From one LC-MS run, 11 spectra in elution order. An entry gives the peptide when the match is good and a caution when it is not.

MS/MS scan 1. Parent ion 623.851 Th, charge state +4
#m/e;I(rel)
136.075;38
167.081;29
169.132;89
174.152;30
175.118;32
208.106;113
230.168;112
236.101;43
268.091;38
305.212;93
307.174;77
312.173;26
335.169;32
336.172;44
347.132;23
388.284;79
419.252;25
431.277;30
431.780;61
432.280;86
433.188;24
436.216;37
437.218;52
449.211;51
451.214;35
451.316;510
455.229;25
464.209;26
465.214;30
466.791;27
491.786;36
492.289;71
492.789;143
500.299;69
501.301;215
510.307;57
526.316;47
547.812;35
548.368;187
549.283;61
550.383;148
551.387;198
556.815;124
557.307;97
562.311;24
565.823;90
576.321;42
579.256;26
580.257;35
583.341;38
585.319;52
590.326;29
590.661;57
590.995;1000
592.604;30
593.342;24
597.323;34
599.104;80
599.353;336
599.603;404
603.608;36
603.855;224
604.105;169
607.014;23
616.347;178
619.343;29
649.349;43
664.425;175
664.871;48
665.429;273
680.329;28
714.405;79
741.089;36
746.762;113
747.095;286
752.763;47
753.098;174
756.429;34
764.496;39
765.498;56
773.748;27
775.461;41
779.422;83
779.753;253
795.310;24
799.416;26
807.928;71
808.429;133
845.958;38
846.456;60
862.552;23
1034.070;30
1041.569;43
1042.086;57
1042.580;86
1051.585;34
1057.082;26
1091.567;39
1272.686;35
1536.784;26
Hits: {"(tmtpro)-NGK(tmtpro)EQYVPPRS(ph)PK(tmtpro)": 0.98}
Assignments:
y1	451.316
parent-H3PO4 4+ 13C	599.603
parent-H3PO4 4+	599.353
y2	548.368
cleaved tag	305.212
b7 2+	714.405
b4-H2O 2+	510.307
b6 2+	664.871
b5 2+	583.341
Imm-Y	136.075
parent-H2O 4+	619.343
b1	419.252
b10 3+	593.342

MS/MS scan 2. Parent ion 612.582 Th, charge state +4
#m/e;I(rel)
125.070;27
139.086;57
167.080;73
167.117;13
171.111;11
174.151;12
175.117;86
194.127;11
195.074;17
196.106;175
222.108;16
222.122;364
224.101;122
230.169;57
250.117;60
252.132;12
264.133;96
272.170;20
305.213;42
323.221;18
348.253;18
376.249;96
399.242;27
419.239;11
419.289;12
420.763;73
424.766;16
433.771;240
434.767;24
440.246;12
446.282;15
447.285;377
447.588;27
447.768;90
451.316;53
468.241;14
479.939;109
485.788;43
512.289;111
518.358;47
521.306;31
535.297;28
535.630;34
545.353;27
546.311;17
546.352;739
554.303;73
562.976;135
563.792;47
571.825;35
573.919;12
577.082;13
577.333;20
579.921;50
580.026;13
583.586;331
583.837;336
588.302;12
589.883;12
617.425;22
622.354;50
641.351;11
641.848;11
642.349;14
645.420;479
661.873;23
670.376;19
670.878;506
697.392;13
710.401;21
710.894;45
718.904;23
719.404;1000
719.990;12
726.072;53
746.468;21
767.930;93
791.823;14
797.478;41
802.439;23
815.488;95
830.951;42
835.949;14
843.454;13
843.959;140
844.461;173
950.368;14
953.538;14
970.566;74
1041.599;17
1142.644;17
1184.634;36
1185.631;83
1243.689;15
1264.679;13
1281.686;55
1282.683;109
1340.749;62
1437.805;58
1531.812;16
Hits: {"(tmtpro)-AAVVTS(ph)PPPTTAPHK(tmtpro)ER": 0.99}
Assignments:
y10 2+	719.404
b3	546.352
y9 2+	670.878
b4	645.420
b2	447.285
y11 3+	512.289
y10 3+	479.939
b1	376.249
b6-H3PO4	815.488
y11 2+	767.930
y1	175.117
y5	970.566
y9	1340.749
y10	1437.805
y8 2+	622.354
a3	518.358
y10-NH3 2+	710.894
y5 2+	485.788
cleaved tag	305.213
y7 2+	571.825
y6 2+	521.306
y9 3+	447.588
y9-H2O 2+	661.873
y12-H3PO4 2+	802.439
a4	617.425
b5	746.468
y10-H2O 2+	710.401
a1	348.253
y6	1041.599
y7	1142.644
y8	1243.689
int PPTTA	468.241
y5-NH3	953.538
a2	419.289
int AV	171.111

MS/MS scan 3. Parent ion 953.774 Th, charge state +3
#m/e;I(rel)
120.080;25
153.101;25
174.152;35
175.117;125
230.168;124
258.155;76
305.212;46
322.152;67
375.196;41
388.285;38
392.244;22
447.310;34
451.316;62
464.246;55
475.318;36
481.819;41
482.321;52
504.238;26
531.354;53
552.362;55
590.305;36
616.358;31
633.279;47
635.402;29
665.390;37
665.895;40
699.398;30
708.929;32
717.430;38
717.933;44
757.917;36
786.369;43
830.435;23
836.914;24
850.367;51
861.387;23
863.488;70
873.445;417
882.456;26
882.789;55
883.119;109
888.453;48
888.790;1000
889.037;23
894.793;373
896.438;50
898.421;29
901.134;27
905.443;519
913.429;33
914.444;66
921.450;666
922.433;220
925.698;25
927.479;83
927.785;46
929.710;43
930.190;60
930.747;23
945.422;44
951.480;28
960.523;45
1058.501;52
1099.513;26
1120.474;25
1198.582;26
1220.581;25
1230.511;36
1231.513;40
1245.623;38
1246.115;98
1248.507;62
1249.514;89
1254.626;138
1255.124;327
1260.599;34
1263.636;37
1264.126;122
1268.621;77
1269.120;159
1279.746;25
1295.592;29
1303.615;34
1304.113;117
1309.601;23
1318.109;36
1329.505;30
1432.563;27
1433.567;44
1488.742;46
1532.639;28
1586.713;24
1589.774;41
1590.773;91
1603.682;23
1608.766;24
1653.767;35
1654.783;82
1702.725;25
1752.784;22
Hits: {"(tmtpro)-K(tmtpro)RS(ph)VAVS(ph)DEEEVEEEAER": 0.90}
Assignments:
y1	175.117
y10 13C	1249.514
y10	1248.507
b4-H3PO4 2+	531.354
y5	633.279
cleaved tag	305.212
y12-H3PO4 13C	1433.567
b3-H3PO4 2+	481.819
y3	375.196
y10-H2O 13C	1231.513
b6 2+ 13C	665.895
b6 2+	665.390
y10-H2O	1230.511
b2 2+	447.310
y12-H3PO4	1432.563
y4	504.238
y7	861.387

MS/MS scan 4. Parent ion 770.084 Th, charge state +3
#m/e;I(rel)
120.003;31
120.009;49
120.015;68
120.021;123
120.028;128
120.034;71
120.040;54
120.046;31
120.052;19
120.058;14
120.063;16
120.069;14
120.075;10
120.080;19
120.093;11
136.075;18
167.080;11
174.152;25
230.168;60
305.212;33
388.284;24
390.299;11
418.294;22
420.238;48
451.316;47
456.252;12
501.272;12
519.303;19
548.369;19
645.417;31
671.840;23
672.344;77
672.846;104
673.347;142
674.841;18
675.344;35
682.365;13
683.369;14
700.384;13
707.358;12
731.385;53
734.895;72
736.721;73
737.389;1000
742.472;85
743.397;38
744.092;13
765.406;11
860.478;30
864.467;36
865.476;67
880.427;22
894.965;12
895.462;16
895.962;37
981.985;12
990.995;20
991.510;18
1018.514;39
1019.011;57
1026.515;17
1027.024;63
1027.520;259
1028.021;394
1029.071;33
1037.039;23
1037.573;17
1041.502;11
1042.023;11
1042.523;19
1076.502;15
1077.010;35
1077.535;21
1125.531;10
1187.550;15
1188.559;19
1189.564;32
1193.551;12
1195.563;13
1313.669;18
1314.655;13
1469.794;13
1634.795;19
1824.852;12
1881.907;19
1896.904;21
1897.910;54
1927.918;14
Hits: {"(tmtpro)-LSMEDSK(tmtpro)S(ph)PPPK(tmtpro)": 0.85}
Assignments:
y4	742.472
b8-H3PO4 2+	734.895
y1	451.316
cleaved tag	305.212
y3	645.417
b1	418.294
b5	880.427
y2	548.369
b7 2+	700.384
b4	765.406
a1	390.299

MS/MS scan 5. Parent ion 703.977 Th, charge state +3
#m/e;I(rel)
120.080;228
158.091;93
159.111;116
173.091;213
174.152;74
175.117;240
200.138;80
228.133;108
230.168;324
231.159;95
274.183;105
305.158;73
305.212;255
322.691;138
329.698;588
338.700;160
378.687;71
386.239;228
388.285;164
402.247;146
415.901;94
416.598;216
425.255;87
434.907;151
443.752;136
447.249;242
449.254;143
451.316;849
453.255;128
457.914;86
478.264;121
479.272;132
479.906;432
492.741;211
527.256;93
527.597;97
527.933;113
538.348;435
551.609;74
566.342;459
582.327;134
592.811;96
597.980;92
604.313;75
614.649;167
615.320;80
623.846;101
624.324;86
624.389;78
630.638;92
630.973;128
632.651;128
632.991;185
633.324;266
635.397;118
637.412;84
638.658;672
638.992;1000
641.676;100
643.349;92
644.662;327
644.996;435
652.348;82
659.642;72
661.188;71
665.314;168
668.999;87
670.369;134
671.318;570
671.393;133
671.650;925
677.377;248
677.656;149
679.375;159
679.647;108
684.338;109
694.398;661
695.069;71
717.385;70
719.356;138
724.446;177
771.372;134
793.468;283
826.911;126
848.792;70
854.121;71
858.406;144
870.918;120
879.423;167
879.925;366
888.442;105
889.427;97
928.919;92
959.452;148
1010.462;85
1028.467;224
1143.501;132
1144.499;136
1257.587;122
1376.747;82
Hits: {"(tmtpro)-RNT(ph)IDS(ph)TSSFSQFR": 0.98}
Assignments:
parent-H3PO4 3+ 13C	671.650
b3-H3PO4 2+	329.698
parent-H3PO4 3+	671.318
cleaved tag	305.212
y1	175.117
b4-H3PO4 2+	386.239
Imm-F	120.080
y9-H3PO4	1028.467
b5 2+	492.741
y8	959.452
y7	858.406
b5-H3PO4 2+	443.752
y10-H3PO4 13C	1144.499
y6	771.372
y10-H3PO4	1143.501
y5	684.338
b1 2+	231.159
b6-H3PO4 2+	527.256
y1-NH3	158.091
y2-NH3	305.158
b3 2+	378.687

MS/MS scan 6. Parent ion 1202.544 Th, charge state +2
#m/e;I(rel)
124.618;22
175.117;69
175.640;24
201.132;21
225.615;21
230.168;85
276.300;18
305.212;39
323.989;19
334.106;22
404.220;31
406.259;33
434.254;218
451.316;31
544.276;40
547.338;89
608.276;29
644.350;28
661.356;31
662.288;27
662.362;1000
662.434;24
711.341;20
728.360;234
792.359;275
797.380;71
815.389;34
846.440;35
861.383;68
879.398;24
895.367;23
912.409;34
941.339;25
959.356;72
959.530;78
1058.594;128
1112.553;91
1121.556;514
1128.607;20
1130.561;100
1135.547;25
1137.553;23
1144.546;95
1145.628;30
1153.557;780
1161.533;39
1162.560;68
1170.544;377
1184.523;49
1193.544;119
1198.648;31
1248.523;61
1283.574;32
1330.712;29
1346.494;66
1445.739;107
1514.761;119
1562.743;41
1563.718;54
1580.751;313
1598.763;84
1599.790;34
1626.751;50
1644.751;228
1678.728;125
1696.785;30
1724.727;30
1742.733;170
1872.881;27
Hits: {"(tmtpro)-ELDPSLVSANDS(ph)PSGM(ox)QTR": 0.99}
Assignments:
b3	662.362
parent-H3PO4 2+	1153.557
parent-CH4SO 2+	1170.544
y7	792.359
y7-CH4SO	728.360
y16-H3PO4	1644.751
b1	434.254
y16	1742.733
b7	1058.594
y16-CH4SO	1678.728
parent-H2O 2+	1193.544
b12-H3PO4	1514.761
b11	1445.739
b2	547.338
b6	959.530
y8	959.356
y1	175.117
y8-H3PO4	861.383
y12	1346.494
y12-H3PO4	1248.523
y5-CH4SO	544.276
cleaved tag	305.212
b5	846.440
a1	406.259
y3	404.220
b9-H2O	1198.648
b8	1145.628
y16-H2O	1724.727
y5	608.276
b10	1330.712
b3-H2O	644.350
y8-H2O	941.339

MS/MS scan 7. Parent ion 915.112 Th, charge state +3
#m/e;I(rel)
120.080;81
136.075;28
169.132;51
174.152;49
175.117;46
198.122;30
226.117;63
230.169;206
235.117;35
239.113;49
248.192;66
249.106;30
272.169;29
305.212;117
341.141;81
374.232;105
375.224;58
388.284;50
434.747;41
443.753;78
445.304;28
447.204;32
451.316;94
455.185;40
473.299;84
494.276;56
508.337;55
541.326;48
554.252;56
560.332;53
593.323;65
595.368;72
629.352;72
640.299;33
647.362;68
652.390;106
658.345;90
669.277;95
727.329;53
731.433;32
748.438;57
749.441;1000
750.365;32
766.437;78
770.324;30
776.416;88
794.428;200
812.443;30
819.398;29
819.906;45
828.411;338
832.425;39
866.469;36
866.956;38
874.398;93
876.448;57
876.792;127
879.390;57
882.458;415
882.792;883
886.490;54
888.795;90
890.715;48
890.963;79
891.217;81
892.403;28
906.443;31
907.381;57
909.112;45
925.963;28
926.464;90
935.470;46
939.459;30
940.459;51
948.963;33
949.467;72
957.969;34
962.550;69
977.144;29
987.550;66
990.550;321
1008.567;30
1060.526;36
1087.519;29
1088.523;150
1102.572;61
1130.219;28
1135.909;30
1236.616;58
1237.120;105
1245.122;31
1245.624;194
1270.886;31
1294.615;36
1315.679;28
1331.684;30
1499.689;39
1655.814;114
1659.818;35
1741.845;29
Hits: {"(tmtpro)-S(ph)VSSFPVPQDNVDTHPGSGK(tmtpro)": 0.95}
Assignments:
y5	749.441
parent-H3PO4 3+ 13C	882.792
parent-H3PO4 3+	882.458
y13 2+	828.411
b7-H3PO4	990.550
b5-H3PO4	794.428
b7	1088.523
cleaved tag	305.212
y13	1655.814
y4	652.390
int PQDNVD	669.277
y1	451.316
b5-H2O	874.398
y10 2+	658.345
y15 2+	926.464
b2-H3PO4	473.299
int PQD	341.141
Imm-F	120.080
y6 2+	443.753
b15-H3PO4 2+ 13C	949.467
y3	595.368
b4-H3PO4	647.362
y7	987.550
int PQ	226.117
y8	1102.572
y5 2+	375.224
y7 2+	494.276
int PQDNV	554.252
y2	508.337
y6	886.490
b4-H2O	727.329
b3-H3PO4	560.332
int TH	239.113
y13-NH3 2+	819.906
parent-H2O 3+	909.112
y6-H2O 2+	434.747
int PQDN	455.185
a7	1060.526
int HP	235.117
b15-H3PO4 2+	948.963
b3-H2O	640.299
y5-H2O	731.433
int PQ-CO	198.122
b5	892.403
y10	1315.679

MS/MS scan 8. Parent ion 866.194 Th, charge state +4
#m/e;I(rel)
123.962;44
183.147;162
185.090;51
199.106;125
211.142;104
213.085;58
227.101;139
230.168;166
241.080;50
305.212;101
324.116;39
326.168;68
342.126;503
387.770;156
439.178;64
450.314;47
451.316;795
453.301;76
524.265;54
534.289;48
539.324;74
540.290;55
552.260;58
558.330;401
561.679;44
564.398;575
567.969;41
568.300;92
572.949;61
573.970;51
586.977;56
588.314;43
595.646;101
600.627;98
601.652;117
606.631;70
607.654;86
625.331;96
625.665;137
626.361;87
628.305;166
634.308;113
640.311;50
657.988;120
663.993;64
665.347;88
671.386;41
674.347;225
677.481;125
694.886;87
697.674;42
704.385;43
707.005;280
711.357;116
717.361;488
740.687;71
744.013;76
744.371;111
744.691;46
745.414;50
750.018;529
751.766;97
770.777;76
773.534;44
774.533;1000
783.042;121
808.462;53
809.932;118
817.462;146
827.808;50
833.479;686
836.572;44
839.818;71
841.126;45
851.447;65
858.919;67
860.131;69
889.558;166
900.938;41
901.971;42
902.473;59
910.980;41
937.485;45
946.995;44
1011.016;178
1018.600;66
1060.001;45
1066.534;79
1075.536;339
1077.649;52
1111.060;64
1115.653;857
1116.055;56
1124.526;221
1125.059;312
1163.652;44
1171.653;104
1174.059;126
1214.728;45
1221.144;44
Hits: {"(tmtpro)-K(tmtpro)VS(ph)GDSSHTETTAEEVPEDPLLK(tmtpro)": 0.99}
Assignments:
y4	774.533
y7	1115.653
y1	451.316
y2	564.398
b15 3+	750.018
int PED	342.126
y7 2+	558.330
b15-H3PO4 2+	1075.536
b14 3+	707.005
b15 2+	1124.526
b14-H3PO4 2+	1011.016
y5	889.558
int PL-CO	183.147
y4 2+	387.770
int PE	227.101
b16 2+	1174.059
int PE-CO	199.106
y3	677.481
b16 3+	783.042
b10-H3PO4 2+	809.932
int PL	211.142
cleaved tag	305.212
int PEDPLL	665.347
b7-H3PO4 2+	626.361
b8-H3PO4 2+	694.886
b3-H3PO4 2+	453.301
b5-H3PO4 2+	539.324
b11 3+	606.631
int EVP	326.168
b10 2+	858.919
y6	1018.600
b13 3+	663.993
int PEDP	439.178
b10 3+	572.949
int PEDPL	552.260
int DP	213.085
b5-H3PO4	1077.649
int DP-CO	185.090
b9-H3PO4 2+	745.414
b12 3+	640.311
b14 2+	1060.001
y8	1214.728
b2	836.572
b5 2+	588.314
b12-H3PO4 2+	910.980
int PED-H2O	324.116

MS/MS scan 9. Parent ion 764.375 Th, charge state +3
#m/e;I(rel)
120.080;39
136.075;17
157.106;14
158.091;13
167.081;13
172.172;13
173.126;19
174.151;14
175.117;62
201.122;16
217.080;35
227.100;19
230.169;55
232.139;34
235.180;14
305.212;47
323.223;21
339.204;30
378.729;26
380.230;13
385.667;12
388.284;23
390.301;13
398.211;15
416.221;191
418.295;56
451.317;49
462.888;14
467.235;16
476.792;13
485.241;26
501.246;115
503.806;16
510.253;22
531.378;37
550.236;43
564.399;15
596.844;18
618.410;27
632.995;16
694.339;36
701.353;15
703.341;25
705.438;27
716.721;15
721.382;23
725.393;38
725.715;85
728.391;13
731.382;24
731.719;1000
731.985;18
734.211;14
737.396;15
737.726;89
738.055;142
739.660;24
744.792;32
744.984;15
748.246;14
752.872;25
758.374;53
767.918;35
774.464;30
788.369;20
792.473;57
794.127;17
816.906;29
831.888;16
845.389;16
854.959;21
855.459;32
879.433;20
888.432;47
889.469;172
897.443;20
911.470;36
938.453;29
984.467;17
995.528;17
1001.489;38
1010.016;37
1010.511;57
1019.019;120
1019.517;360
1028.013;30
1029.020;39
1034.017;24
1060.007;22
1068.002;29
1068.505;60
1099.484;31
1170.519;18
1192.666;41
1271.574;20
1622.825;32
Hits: {"(tmtpro)-LLSSSLTADC(cam)SLRS(ph)PSGR": 0.98}
Assignments:
parent-H3PO4 3+	731.719
y4	416.221
b14-H3PO4 2+	889.469
y9-H3PO4 2+	501.246
y1	175.117
b5	792.473
b17-H3PO4 2+ 13C	1010.511
b1	418.295
parent-H2O 3+	758.374
cleaved tag	305.212
y17-H3PO4 2+	888.432
y9 2+	550.236
b9	1192.666
y9-H3PO4	1001.489
b2	531.378
b17-H3PO4 2+	1010.016
y2	232.139
b13 2+ 13C	855.459
b5-H2O	774.464
b14 2+	938.453
b4	705.438
b3	618.410
y5-H3PO4	485.241
b13 2+	854.959
y15-H3PO4 2+	788.369
int LS-CO	173.126
y16-H3PO4 2+	831.888
int LS	201.122
y4-H2O	398.211
y1-H2O	157.106
y1-NH3	158.091
a1	390.301

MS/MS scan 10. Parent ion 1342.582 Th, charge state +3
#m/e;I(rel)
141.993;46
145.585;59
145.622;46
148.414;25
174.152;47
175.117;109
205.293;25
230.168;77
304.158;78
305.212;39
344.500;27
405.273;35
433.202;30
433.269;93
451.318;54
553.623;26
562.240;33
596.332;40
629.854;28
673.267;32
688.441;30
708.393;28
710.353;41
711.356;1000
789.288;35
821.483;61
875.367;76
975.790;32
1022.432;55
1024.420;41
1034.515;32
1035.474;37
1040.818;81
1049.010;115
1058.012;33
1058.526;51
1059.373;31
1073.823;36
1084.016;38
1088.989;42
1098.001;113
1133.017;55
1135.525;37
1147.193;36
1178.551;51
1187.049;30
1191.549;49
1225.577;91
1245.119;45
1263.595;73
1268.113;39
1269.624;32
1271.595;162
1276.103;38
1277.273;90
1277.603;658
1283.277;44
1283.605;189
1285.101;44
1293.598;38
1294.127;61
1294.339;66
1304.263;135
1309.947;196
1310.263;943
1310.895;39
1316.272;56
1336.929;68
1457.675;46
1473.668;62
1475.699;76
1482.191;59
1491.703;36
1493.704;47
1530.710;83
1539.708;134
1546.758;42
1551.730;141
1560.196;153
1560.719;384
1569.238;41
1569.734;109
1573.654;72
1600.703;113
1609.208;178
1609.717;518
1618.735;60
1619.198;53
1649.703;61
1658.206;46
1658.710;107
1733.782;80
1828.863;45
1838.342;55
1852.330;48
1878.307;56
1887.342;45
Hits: {"(tmtpro)-QYDPPAESQQSES(ph)PPRRDS(ph)LASLFPSEEEER": 0.30, "(tmtpro)-QYDPPAESQQSES(ph)PPRRDSLAS(ph)LFPSEEEER": 0.20, "(tmtpro)-QYDPPAES(ph)QQSESPPRRDS(ph)LASLFPSEEEER": 0.20, "(tmtpro)-QYDPPAES(ph)QQSESPPRRDSLAS(ph)LFPSEEEER": 0.10}
The peaks do not settle the modification site.
Assignments under the best match:
b3	711.356
y28-H3PO4 2+ 13C	1609.717
parent-H3PO4 3+	1309.947
y28-H3PO4 2+	1609.208
y18-H3PO4 2+	1049.010
y18 2+	1098.001
y1	175.117
y28 2+ 13C	1658.710
b1	433.269
b13-H3PO4	1733.782
y2	304.158
y13-H3PO4	1475.699
y7	875.367
y13	1573.654
parent-NH3 3+	1336.929
y28-NH3 2+	1649.703
y8	1022.432
y28 2+	1658.206
y18-H2O 2+	1088.989
b2	596.332
cleaved tag	305.212
y11	1293.598
y9	1135.525
a1	405.273
y4	562.240
y5-H2O	673.267
y3	433.202

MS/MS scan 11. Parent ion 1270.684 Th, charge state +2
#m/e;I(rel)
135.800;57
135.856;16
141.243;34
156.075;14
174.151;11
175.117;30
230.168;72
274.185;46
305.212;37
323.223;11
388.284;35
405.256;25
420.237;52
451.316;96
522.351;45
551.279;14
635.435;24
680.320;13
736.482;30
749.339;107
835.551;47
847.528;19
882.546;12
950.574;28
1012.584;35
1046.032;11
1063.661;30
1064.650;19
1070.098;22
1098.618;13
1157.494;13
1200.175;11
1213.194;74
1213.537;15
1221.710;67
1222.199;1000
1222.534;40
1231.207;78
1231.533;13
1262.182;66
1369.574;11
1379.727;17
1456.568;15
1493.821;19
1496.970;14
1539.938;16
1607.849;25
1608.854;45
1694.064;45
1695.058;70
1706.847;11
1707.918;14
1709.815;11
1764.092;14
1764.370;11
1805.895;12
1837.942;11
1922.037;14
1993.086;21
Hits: {"(tmtpro)-DMES(ph)PTK(tmtpro)LDVTLAK(tmtpro)": 0.99}
Assignments:
b4-H3PO4	749.339
y1	451.316
y10 13C	1695.058
parent-H3PO4 2+	1221.710
parent-NH3 2+	1262.182
b1	420.237
y5	835.551
b9-H3PO4 13C	1608.854
y2	522.351
y10	1694.064
cleaved tag	305.212
y4	736.482
y7	1063.661
y6	950.574
b9-H3PO4	1607.849
y3	635.435
y10 2+	847.528
b7-H3PO4	1379.727
b2	551.279
b3	680.320

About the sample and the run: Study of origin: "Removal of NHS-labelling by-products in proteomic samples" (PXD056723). The study covers Homo sapiens and Bos taurus. The study develops a post-labelling treatment to reverse over-labelling of serine, threonine and tyrosine residues by NHS-ester isobaric (TMT) reagents, aiming to improve identification and quantitation. A BSA/casein digest was treated with methanol, ammonium hydroxide, hydroxylamine or methylamine, and TMTpro-labelled Expi293 human cell peptides were quenched with Tris, hydroxylamine or methylamine, then pooled and phospho-enriched to test compatibility with phosphopeptides. Tryptic digests labelled with TMTpro, quenched/treated with Tris, hydroxylamine or methylamine (or methanol, ammonium hydroxide for protein mix, 3 h); channels pooled and phosphopeptides enriched with magnetic Zr IMAC beads; LC-MS/MS on Orbitrap Ascend. Experimental condition: strain: Expi293; material: cell line tryptic peptides; treatment: pooled quench conditions; extract: phosphopeptide enriched (Zr IMAC); pooled channels: Tris, hydroxylamine, methylamine quench. Enzymatic digestion was performed using trypsin. Mass spectrometer Orbitrap Ascend, fragmentation HCD.